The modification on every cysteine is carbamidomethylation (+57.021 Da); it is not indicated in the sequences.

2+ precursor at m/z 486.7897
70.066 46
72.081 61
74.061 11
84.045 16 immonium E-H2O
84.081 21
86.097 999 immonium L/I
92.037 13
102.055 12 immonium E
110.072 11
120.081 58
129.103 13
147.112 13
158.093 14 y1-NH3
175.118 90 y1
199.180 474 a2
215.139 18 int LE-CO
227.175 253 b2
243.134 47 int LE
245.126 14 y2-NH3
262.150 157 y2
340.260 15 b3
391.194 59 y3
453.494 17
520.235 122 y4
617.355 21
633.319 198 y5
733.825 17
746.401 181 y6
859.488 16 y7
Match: LLLLEESR (99%)
Chemical formula: C43H77N11O14; Theoretical neutral mass: 971.5651 Da; Precursor error: -0.3 ppm; Backbone bonds with an ion: 7 of 7; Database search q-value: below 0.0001; Source protein: BRD4-interacting chromatin-remodeling complex-associated protein (BICRA, Q9NZM4); Residues: 1157-1164; Observed mass: 971.565 Da; Order taken from the database: none

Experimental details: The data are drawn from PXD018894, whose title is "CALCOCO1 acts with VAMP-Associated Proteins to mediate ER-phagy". Sample organism: Homo sapiens. The sample: strain: Flp-In T-REx HEK293; material: cell lysate; genotype: stable expression of EGFP-CALCOCO1; treatment: bait: EGFP-CALCOCO1; extract: GFP immunoprecipitate. For digestion, trypsin was used. Spectra from Q Exactive, fragmentation method HCD.